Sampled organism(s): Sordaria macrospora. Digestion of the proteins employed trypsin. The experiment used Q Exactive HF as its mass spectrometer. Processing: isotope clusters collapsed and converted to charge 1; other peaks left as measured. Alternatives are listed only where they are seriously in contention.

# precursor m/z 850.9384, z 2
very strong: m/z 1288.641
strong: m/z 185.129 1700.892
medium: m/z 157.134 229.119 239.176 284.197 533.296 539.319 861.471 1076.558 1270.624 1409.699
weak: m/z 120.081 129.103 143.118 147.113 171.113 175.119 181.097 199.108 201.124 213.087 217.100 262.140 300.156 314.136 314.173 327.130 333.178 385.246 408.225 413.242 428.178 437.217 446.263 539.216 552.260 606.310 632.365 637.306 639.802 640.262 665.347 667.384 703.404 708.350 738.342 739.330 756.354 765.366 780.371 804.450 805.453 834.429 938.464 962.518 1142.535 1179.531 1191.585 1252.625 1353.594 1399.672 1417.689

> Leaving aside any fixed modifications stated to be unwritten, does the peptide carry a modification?
Negative.

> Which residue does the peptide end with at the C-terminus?
The residue is lysine (K).

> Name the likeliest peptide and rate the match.
IAVEPDNTGTAVSLADK 99%

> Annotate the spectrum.
1288.641 → y13
185.129 → b2
284.197 → b3
861.471 → y9
1270.624 → y13-H2O
533.296 → y5
229.119 → int. VE
1076.558 → y11
157.134 → a2
962.518 → y10
171.113 → int. AV
333.178 → y3
413.242 → b4
1191.585 → y12
632.365 → y6
300.156 → int. AVE
703.404 → y7
1417.689 → y14
201.124 → int. SL
385.246 → a4
262.140 → y2
327.130 → int. PDN
213.087 → int. PD
143.118 → int. AV-CO
1399.672 → y14-H2O
428.178 → int. PDNT
446.263 → y4
804.450 → y8
147.113 → y1
129.103 → y1-H2O

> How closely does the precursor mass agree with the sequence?
Taking 850.9387 as the calculated m/z, the error equals -0.4 ppm.

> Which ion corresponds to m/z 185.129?
The peak at m/z 185.129 is the ion b2, which here means the first 2 residues (IA), charge 1+.

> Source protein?
Thioredoxin domain-containing protein (SMACR_05911, A0A8S9A200), residues 167 to 183.